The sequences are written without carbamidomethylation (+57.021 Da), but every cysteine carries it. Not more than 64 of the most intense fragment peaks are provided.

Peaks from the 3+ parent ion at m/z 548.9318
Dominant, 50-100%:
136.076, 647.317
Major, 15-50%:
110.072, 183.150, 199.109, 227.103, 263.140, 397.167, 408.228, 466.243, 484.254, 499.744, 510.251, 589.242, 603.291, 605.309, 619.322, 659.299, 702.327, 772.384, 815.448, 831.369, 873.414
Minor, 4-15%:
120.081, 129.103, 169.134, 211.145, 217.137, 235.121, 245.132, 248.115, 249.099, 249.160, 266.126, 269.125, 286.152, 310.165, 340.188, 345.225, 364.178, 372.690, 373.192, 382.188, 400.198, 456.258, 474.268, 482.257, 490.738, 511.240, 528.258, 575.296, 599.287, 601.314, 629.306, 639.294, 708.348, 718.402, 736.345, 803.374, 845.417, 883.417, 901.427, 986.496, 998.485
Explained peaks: {"263.140": "y2 +PF", "400.198": "y3 +H", "528.258": "y4 +Q", "659.299": "y5 +M", "772.384": "y6 +L", "901.427": "y7 +E", "998.485": "y8 +P", "499.744": "y8(2+)", "286.152": "b2 +ER", "484.254": "b4 +PT", "647.317": "b5 +Y", "372.690": "b6(2+) +P", "873.414": "b7 +E", "986.496": "b8 +L", "382.188": "y3-18", "510.251": "y4-18", "883.417": "y7-18", "490.738": "y8-18(2+)", "269.125": "b2-17", "466.243": "b4-18", "629.306": "b5-18", "364.178": "b6-17(2+)", "456.258": "a4", "619.322": "a5", "845.417": "a7", "199.109": "internal PT", "217.137": "internal LM-28", "227.103": "internal PE", "235.121": "internal HP", "245.132": "internal LM", "266.126": "internal QH", "340.188": "internal PEL", "373.192": "internal LMQ", "397.167": "internal MQH", "599.287": "internal PELMQ", "736.345": "internal PELMQH", "110.072": "immonium H", "120.081": "immonium F", "136.076": "immonium Y"}
Candidate: ERPTYPELMQHPF
Match confidence: 0.99
Formula: C75H109N19O21S
Calculated monoisotopic mass: 1643.7766 Da
Precursor mass error: -1.8 ppm
Intensity explained: 68%
Bond coverage: 9 of 12
Protein's organism: Homo sapiens

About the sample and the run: Taxon: Homo sapiens. MS/MS fragmentation: HCD.